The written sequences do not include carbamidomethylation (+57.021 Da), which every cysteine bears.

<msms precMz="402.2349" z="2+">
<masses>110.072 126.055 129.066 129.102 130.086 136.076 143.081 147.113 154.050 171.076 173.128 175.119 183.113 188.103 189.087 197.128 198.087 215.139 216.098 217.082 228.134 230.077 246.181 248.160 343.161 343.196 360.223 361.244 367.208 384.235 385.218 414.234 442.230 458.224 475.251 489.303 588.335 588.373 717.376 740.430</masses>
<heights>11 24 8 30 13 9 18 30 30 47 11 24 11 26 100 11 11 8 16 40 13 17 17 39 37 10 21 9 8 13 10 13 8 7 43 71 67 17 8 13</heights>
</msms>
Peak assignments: 129.102 [y1-H2O], 130.086 [y1-NH3], 147.113 [y1], 188.103 [a2], 198.087 [b2-H2O], 216.098 [b2], 228.134 [VGA internal], 248.160 [y2], 343.196 [GAIT internal], 361.244 [y3], 489.303 [y5], 588.373 [y6]
Suggested sequence: NTVGAITK
Match probability: 99%
Other possibilities: nothing close
Mods: none; Molecular formula: C34H62N10O12; Explained intensity: 31%; Backbone bonds with an ion: 5 of 7; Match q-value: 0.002; From protein: Vitamin K-dependent protein Z (proz.L, A0A1L8HH14); Organism: Xenopus laevis; Measured neutral mass: 802.455 Da; Termini: one end was not made by the enzyme

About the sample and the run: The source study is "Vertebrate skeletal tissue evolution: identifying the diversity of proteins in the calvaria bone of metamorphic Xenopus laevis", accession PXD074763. This one is from Xenopus laevis. Recorded for this sample: material: calvaria bone (frontoparietal); time: stage NF60 (metamorphic tadpole). Protease for the digest: trypsin. Acquisition instrument: Q Exactive HF-X. Processing: isotope clusters collapsed and converted to charge 1; other peaks left as measured.